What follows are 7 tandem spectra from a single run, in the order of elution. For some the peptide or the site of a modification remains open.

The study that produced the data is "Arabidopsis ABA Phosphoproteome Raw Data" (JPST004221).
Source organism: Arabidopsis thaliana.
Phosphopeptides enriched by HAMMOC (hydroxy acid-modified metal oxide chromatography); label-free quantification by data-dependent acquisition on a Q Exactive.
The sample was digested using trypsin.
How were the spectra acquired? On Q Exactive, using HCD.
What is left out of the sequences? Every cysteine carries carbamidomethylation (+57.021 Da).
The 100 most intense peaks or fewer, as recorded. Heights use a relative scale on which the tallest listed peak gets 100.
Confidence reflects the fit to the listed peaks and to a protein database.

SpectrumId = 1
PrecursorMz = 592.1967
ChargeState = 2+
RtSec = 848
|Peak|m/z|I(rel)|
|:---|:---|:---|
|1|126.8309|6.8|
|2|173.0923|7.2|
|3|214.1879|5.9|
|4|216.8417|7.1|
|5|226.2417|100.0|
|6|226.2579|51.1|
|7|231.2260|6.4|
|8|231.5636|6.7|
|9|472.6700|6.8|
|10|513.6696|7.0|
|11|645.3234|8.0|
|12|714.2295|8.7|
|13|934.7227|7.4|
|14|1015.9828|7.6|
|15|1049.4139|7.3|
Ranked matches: no reliable match

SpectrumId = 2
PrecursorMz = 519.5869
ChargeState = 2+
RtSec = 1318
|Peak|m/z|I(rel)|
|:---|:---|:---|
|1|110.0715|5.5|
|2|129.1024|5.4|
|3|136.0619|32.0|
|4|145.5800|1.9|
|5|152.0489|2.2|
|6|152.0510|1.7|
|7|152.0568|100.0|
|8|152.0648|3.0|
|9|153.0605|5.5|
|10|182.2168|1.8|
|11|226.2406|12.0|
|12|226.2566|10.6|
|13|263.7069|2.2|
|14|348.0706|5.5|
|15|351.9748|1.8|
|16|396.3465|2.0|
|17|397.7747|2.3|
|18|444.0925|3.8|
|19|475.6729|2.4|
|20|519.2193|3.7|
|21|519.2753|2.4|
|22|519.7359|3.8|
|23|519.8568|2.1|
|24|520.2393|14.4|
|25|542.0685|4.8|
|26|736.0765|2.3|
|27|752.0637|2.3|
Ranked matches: no peptide assigned

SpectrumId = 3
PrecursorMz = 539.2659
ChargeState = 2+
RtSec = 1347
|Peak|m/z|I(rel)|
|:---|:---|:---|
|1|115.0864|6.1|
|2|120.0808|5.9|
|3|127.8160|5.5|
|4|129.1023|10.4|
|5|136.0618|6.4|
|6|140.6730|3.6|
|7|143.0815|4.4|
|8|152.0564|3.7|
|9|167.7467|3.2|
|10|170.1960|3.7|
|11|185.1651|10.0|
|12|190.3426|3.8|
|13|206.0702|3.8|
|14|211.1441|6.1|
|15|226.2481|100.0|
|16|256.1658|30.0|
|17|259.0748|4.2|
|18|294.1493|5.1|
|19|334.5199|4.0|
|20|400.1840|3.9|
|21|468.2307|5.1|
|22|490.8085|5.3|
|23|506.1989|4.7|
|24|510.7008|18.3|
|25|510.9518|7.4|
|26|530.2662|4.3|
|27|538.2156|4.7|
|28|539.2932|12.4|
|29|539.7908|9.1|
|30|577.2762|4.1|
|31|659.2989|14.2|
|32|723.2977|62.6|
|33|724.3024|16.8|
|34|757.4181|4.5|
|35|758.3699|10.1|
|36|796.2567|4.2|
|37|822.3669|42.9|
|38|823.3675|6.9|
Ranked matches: no peptide assigned

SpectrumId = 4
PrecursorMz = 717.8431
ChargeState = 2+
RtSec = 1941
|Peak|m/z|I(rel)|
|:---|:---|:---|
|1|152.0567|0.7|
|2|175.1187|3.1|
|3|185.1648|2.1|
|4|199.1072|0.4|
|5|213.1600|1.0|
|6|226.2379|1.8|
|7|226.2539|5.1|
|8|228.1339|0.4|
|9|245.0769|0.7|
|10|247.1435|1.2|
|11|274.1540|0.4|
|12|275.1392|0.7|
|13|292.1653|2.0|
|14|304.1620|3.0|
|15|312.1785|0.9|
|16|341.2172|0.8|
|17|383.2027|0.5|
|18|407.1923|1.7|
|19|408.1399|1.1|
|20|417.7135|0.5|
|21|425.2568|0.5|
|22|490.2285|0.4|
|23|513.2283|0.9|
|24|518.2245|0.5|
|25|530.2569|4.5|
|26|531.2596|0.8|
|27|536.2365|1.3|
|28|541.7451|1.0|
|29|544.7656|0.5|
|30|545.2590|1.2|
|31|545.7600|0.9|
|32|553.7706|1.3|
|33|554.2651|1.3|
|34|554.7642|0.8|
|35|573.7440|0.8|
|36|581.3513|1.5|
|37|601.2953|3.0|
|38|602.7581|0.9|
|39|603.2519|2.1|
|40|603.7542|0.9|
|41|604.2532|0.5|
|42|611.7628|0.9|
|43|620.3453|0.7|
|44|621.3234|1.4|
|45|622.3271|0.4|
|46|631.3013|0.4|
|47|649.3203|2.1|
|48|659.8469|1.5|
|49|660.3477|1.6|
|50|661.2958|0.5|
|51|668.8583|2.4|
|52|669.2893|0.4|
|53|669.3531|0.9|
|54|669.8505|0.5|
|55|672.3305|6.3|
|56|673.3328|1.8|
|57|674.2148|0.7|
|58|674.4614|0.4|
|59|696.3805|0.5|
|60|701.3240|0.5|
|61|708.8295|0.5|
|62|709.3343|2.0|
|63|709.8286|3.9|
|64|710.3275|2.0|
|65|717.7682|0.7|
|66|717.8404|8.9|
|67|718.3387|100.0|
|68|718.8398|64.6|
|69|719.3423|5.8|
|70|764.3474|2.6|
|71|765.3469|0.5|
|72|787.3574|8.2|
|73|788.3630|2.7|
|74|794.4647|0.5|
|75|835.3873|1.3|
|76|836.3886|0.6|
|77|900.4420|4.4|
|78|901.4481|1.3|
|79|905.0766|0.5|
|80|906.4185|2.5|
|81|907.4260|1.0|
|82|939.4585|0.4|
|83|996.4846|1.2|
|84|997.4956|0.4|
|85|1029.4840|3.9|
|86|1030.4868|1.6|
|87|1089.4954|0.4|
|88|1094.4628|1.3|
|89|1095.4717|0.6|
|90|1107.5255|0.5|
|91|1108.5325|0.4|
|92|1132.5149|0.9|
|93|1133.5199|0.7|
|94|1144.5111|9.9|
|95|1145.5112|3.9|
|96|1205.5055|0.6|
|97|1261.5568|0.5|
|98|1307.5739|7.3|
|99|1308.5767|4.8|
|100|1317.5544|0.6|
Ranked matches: unidentified

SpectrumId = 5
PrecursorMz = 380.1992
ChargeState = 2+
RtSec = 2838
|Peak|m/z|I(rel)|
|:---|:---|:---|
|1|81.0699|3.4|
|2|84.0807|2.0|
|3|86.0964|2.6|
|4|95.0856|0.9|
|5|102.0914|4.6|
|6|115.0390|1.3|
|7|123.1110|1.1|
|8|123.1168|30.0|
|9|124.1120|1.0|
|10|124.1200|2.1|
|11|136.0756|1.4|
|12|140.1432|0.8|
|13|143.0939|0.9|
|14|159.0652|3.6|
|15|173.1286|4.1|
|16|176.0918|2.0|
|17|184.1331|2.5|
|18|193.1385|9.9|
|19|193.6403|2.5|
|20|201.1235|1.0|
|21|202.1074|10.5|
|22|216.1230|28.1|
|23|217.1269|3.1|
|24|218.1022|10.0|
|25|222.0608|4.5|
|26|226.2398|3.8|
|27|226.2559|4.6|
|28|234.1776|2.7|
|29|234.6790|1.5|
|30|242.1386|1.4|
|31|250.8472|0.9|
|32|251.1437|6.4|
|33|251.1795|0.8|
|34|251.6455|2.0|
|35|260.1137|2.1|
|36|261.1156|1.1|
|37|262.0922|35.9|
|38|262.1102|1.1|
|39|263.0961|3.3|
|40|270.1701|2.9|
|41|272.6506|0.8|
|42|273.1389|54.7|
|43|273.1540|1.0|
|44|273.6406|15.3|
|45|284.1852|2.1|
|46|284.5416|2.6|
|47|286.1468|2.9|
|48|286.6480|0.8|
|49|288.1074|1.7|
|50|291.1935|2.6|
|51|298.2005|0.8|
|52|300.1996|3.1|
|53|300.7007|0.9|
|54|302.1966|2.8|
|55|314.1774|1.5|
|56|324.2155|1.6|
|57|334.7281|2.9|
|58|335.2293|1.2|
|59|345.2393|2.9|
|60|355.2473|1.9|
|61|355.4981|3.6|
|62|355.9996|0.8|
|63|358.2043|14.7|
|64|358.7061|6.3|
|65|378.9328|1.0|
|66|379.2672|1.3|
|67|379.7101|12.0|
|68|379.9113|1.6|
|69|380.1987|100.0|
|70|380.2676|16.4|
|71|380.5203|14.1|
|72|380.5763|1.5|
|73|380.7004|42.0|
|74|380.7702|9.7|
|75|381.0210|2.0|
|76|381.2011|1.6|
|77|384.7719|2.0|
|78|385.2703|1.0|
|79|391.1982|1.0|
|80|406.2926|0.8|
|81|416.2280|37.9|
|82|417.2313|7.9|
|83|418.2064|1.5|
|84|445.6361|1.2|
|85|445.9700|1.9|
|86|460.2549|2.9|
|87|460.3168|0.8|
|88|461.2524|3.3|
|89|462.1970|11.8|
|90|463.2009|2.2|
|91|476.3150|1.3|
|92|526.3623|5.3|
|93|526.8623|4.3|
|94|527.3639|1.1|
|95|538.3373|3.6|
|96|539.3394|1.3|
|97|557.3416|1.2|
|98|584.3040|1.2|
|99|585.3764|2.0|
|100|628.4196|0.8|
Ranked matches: no reliable match

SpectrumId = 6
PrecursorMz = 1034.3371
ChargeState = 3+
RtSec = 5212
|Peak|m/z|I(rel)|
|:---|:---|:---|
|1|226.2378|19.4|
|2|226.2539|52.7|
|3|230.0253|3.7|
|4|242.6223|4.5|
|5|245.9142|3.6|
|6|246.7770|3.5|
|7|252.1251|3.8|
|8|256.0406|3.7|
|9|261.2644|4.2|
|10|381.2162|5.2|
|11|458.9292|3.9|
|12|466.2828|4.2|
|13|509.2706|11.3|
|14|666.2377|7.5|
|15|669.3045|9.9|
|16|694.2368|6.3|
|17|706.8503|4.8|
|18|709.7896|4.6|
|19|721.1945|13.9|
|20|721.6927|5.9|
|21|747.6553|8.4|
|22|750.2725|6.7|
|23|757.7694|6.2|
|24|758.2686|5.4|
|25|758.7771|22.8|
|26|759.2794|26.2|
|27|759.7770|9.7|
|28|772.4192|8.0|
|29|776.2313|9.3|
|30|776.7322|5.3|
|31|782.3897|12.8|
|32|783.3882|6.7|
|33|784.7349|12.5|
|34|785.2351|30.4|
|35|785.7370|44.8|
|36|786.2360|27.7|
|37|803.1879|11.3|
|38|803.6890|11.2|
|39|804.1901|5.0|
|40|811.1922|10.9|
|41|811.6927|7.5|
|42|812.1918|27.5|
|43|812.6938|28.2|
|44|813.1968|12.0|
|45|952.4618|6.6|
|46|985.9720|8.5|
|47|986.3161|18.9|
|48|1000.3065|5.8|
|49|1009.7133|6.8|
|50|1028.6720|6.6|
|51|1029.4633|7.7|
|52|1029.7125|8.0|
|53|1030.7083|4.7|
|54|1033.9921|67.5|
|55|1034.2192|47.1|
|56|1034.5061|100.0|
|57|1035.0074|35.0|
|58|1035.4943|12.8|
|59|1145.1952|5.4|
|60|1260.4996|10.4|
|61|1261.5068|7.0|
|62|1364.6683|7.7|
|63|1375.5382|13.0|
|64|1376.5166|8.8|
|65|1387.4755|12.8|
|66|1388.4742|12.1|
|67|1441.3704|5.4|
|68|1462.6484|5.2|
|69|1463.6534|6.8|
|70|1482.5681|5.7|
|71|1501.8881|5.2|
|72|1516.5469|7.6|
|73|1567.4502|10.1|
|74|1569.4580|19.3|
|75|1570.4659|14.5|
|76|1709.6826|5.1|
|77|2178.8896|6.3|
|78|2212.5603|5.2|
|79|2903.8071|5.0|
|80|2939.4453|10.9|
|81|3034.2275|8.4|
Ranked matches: none found

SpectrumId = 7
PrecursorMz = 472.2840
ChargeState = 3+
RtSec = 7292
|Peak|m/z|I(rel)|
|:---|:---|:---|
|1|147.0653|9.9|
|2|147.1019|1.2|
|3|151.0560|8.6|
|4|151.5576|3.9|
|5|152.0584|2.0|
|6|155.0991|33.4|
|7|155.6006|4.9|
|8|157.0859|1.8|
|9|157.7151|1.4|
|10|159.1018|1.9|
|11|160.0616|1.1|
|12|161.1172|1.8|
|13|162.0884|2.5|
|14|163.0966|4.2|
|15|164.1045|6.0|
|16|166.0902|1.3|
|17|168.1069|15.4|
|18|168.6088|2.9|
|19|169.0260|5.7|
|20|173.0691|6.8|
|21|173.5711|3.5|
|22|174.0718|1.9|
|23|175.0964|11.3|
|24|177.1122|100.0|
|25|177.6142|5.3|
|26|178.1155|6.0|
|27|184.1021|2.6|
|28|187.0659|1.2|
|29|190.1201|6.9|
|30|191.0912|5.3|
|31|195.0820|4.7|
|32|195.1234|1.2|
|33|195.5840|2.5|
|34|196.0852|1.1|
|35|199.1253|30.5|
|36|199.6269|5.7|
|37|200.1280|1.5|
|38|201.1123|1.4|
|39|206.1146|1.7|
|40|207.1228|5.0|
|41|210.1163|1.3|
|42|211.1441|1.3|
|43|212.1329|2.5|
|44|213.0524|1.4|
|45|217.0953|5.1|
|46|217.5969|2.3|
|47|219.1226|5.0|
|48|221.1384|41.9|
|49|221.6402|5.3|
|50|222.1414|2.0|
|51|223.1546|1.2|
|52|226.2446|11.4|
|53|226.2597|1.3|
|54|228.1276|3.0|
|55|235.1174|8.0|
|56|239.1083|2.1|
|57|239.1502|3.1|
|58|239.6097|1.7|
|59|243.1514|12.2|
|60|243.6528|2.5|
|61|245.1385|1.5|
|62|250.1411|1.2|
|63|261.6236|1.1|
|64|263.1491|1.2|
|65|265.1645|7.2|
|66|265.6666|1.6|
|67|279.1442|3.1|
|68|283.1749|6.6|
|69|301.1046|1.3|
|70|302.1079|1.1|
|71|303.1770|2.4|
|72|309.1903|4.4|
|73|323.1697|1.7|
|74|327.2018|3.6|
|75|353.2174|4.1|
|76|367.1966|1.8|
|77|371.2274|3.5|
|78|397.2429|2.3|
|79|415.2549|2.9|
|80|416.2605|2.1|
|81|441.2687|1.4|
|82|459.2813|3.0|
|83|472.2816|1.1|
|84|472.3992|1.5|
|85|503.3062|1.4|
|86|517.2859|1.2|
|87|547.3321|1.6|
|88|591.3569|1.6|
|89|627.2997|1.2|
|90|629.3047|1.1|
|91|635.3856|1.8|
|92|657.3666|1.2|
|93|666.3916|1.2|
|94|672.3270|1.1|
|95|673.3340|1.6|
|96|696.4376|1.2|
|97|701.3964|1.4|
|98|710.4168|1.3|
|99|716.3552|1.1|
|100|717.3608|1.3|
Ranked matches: no confident match